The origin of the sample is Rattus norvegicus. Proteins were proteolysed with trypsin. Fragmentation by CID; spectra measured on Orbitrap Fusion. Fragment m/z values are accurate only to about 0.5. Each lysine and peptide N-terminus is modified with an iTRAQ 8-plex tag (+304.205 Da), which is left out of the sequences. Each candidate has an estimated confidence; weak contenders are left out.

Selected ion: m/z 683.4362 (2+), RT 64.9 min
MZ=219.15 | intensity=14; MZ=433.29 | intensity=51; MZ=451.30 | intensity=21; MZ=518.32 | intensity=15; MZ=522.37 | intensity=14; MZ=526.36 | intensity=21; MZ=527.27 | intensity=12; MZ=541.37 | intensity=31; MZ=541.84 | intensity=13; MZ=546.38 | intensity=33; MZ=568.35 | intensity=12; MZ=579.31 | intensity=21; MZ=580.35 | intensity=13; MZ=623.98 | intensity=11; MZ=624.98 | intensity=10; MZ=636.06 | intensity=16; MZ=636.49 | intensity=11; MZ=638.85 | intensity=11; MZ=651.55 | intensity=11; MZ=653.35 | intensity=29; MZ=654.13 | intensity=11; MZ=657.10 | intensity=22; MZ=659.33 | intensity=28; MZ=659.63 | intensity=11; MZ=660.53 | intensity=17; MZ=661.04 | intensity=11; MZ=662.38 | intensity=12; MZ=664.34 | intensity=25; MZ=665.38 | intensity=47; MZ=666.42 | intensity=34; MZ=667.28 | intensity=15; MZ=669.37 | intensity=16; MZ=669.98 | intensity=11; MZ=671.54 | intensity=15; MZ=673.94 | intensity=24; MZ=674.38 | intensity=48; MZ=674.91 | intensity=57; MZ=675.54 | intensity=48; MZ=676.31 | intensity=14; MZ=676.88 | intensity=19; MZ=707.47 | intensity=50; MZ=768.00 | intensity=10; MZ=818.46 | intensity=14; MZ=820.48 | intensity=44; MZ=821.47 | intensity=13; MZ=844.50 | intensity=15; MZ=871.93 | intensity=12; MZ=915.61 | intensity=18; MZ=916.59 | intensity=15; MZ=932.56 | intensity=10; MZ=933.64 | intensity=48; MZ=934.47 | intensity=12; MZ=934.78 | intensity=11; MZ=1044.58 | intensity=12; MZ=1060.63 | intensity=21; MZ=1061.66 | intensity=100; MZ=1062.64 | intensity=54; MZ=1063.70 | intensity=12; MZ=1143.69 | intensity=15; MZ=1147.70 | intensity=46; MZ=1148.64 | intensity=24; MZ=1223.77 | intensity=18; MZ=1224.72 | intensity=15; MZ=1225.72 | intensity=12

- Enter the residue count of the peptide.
  The peptide has 7 residues.

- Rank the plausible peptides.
  QILGQAK (very likely)

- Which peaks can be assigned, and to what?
  433.29 is b1 | 451.30 is y1 | 518.32 is a2 | 522.37 is y2 | 546.38 is b2 | 659.33 is b3 | 674.91 is precursor-H2O^2 | 707.47 is y4 | 820.48 is y5 | 821.47 is y5+i | 844.50 is b5 | 915.61 is b6 | 933.64 is y6 | 934.47 is y6+i

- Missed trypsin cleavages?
  Missed cleavages: none.

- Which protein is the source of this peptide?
  Cytochrome c oxidase subunit NDUFA4 (Ndufa4, A6IDY9), residues 4 to 10.

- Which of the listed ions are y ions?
  y1, y2, y4, y5 and y6.